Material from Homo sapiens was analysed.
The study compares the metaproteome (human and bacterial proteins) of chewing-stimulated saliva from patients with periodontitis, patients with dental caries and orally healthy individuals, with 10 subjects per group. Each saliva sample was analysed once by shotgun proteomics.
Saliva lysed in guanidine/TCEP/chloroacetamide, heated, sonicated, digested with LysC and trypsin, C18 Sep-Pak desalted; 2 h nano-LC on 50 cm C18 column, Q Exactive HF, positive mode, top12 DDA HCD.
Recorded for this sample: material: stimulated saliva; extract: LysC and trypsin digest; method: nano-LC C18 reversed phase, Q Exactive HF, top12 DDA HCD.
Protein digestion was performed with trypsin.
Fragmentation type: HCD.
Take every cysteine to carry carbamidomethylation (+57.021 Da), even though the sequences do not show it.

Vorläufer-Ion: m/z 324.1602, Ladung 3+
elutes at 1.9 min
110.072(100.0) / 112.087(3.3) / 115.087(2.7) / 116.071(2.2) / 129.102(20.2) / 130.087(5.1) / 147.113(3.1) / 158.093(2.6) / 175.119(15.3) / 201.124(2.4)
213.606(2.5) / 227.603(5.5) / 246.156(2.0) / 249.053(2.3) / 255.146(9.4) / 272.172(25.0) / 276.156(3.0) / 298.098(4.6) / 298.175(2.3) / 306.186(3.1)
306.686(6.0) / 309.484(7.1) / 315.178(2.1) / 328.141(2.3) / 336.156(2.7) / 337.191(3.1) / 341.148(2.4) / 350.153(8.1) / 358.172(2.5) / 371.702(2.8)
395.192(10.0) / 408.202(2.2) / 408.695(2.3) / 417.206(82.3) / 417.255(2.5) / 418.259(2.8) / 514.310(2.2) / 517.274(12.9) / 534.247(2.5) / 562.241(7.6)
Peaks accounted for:
| m/z | ion |
|---|---|
| 110.072 | immonium H |
| 417.206 | y7++ |
| 272.172 | y2 |
| 175.119 | y1 |
| 517.274 | y5 |
| 255.146 | y2-NH3 |
| 350.153 | b6++ |
| 227.603 | b3++ |
| 298.098 | b2 |
| 112.087 | immonium R-NH3 |
| 337.191 | y6++ |
| 158.093 | y1-NH3 |
| 341.148 | b6-H2O++ |
| 408.695 | y7-NH3++ |
| 408.202 | y7-H2O++ |
Sequences that fit:
* HCRGSTPR (0.98)
Mods: only the fixed ones; Chemical formula: C37H63N17O12S; Theoretical neutral mass: 969.4563 Da; Bonds covered: 5 of 7; From protein: Phospholipase A2, membrane associated (PLA2G2A, P14555); Residues: 136-143; Species: Homo sapiens